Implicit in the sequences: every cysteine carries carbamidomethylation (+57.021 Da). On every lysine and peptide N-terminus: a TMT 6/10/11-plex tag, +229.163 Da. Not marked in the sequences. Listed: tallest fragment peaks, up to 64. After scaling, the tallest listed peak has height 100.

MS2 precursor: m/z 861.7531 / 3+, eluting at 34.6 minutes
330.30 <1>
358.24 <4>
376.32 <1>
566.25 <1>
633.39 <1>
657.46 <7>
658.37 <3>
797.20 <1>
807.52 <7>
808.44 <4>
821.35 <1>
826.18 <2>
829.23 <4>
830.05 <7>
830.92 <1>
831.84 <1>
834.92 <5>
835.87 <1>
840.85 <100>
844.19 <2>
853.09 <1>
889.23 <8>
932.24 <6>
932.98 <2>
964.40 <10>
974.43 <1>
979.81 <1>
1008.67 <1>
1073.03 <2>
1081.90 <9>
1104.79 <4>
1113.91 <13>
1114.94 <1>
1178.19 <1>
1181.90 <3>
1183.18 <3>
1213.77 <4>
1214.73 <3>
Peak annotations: 807.52 (y5); 964.40 (y15²⁺); 1113.91 (y18²⁺ +PSD); 358.24 (b1 +Q); 657.46 (b4 +PSD); 889.23 (b14²⁺); 658.37 (b4 isotope); 808.44 (y5 isotope)
Best hit: QPSDGMERPSSLM(ox)DSSQEK
Probability correct: 75%
Runners-up: QPSDGM(ox)ERPSSLMDSSQEK, probability 25%
Protein match: Regulation of nuclear pre-mRNA domain-containing protein 2 (RPRD2, Q5VT52) | Organism: Homo sapiens

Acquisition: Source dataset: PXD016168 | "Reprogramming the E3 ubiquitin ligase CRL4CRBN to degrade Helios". Derived from Homo sapiens. Sample details: run type: fraction series; strain: Jurkat; material: cells; health: T-cell acute lymphoblastic leukemia cell line; time: 4 hours; tmt channels: vehicle (DMSO) x3, ALV1 1 µM, ALV2 1 µM; fraction: 24. Peptides were generated by digestion with trypsin. MS2 spectra: CID, acquired on Orbitrap Fusion Lumos. Fragment m/z values are accurate only to about 0.5.